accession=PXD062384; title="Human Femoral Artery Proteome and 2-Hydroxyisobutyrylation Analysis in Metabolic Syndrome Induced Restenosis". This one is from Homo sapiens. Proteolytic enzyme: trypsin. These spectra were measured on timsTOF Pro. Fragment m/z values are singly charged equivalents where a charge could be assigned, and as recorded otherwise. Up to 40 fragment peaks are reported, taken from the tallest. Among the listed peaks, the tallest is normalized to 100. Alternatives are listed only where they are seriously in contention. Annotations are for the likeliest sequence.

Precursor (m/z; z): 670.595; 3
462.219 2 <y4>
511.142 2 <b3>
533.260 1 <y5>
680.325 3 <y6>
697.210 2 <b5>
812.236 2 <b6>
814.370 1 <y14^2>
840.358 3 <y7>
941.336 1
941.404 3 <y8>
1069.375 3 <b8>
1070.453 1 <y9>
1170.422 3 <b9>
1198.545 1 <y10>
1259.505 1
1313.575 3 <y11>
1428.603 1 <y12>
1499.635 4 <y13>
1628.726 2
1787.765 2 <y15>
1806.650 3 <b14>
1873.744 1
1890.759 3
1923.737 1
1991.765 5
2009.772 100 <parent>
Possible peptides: {"C(+119.00)C(+57.02)KADDKETC(+57.02)FAEEGK": "fairly high"}
Monoisotopic mass: 2008.7635 Da
Matched intensity: 90%
Bonds covered: 13 of 15
Protein match: Albumin (ALB, P02768)
Residues: 582-597
Protein's organism: Homo sapiens
Observed mass: 2008.763 Da